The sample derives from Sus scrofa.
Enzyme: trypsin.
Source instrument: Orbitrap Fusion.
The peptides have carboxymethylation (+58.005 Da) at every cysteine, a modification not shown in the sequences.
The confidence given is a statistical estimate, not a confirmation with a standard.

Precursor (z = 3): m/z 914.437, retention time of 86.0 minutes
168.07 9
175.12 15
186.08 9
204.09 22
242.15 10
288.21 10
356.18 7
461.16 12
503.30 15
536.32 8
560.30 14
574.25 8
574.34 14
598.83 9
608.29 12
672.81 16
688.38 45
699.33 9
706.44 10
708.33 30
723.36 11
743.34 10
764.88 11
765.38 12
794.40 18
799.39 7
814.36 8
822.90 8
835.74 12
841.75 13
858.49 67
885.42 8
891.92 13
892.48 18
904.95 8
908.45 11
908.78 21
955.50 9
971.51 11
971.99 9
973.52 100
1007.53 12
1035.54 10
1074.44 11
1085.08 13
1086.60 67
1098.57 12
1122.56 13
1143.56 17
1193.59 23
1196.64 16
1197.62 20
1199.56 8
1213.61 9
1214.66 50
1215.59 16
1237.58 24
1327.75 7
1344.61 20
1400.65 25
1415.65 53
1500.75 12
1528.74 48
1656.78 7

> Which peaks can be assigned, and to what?
| m/z | ion |
|---|---|
| 175.12 | y_1+ |
| 536.32 | y_4+ |
| 706.44 | y_6+ |
| 1007.53 | y_9+ |
| 1122.56 | y_10+ |
| 1237.58 | y_11+ |
| 1400.65 | y_12+ |
| 1528.74 | y_13+ |
| 764.88 | y_13++ |
| 971.99 | y_17++ |
| 1193.59 | y_21++ |
| 841.75 | y_22+++ |
| 356.18 | b_3+ |
| 799.39 | b_7+ |
| 1098.57 | b_10+ |
| 1213.61 | b_11+ |
| 908.45 | p-H2O+++ |
| 908.78 | p-NH3+++ |
| 765.38 | y_13++ M+1 |

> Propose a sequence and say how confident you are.
#1 FAHTNVESLVDKYDDDGEGITLFR | 99%